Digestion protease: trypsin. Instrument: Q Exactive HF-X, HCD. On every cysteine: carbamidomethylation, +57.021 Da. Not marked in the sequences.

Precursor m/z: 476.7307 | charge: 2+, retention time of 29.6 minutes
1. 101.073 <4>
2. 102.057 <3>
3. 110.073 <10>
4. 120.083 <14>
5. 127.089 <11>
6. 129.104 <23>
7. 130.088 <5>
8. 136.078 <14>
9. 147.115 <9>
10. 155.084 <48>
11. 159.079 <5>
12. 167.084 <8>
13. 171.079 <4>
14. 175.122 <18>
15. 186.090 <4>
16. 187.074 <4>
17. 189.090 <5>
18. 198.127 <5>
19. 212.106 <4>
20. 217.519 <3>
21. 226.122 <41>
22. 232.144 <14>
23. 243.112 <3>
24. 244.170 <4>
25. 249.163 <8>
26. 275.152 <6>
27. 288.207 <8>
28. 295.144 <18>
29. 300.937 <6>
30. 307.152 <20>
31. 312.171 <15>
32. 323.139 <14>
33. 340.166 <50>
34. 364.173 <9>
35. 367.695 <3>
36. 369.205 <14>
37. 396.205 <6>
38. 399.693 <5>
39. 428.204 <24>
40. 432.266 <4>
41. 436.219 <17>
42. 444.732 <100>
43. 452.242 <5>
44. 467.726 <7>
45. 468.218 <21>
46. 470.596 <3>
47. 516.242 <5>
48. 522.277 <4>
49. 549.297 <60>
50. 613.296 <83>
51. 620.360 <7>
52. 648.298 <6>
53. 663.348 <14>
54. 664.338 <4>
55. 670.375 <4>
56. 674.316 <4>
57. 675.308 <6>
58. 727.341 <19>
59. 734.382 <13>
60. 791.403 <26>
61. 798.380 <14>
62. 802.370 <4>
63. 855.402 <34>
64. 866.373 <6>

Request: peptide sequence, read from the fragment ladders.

Precursor record: m/z 476.7307 | charge 2+ | neutral mass 951.447 Da.

y ladder, read from the C-terminal end, beginning with water plus a proton (19.018):
y1 175.122: +156.104 = R
y2 232.144: +57.022 = G
y3 369.205: +137.061 = H
y4 516.242: +147.037 = M(+15.99)
y5 613.296: +97.054 = P
y6 727.341: +114.045 = N
y7 798.380: +71.039 = A
y8 855.402: +57.022 = G
Remaining mass between the last y ion and MH+: 97.05 = P

b series | from N-terminus | start H+ (1.007):
b2 155.084: +154.077 = a gap that may be G + P (this step gives no order)
b3 226.122: +71.038 = A
b4 340.166: +114.044 = N

matched_peptide = PGANPM[Oxidation]HGR; calculated_mass = 951.434 Da.

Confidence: 99%
Fragment matches: 110.073 = imm(H), 127.089 = a2, 155.084 = b2, 175.122 = y1, 186.090 = internal-AN, 198.127 = a3, 212.106 = internal-NP, 226.122 = b3, 232.144 = y2, 243.112 = internal-GAN, 275.152 = y5-CH4SO++, 307.152 = y5++, 312.171 = a4, 323.139 = b4-NH3, 340.166 = b4, 364.173 = y6++, 367.695 = y7-CH4SO++, 369.205 = y3, 396.205 = y8-CH4SO++, 399.693 = y7++, 428.204 = y8++, 444.732 = precursor-CH4SO++, 452.242 = y4-CH4SO, 467.726 = precursor-H2O++, 468.218 = precursor-NH3++, 516.242 = y4, 549.297 = y5-CH4SO, 613.296 = y5, 727.341 = y6, 734.382 = y7-CH4SO, 791.403 = y8-CH4SO, 798.380 = y7, 855.402 = y8